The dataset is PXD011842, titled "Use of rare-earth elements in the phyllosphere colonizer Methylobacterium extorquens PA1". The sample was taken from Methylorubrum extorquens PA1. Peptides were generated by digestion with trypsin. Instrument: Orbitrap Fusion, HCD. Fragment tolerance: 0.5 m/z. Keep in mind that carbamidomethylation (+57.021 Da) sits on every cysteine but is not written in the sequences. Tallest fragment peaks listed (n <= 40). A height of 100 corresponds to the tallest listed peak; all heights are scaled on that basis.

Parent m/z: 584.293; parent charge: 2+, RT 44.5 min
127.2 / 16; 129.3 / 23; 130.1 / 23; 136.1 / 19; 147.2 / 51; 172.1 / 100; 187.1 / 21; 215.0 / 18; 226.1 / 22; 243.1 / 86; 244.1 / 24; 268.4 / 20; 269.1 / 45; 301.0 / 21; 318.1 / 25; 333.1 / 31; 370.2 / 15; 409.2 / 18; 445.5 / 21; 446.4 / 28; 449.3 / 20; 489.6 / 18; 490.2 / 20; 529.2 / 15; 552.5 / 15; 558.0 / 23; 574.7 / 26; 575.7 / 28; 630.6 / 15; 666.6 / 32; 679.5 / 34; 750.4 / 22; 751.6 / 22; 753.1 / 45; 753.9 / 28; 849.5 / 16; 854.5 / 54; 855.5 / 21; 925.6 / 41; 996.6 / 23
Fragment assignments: {"129.3": "y(1)-H2O", "130.1": "y(1)-NH3", "136.1": "immonium Y", "147.2": "y(1)", "172.1": "b(2)", "226.1": "b(3)-NH3", "243.1": "b(3)", "333.1": "y(2)", "446.4": "y(3)", "575.7": "p-H2O^2+", "666.6": "y(5)", "854.5": "y(7)", "855.5": "y(7) isotope", "925.6": "y(8)", "996.6": "y(9)"}
Assignment: GNAATSGYLWK - 99%
Modifications: none
Elemental formula: C53H78N14O16
Calculated mass: 1166.5720 Da
Intensity explained: 51%
Cleavages seen: 7 of 10
Organism: Methylorubrum extorquens
Precursor neutral mass: 1166.571 Da
Order not shown by the fragments: G1-N2, T5-S6, G7-Y8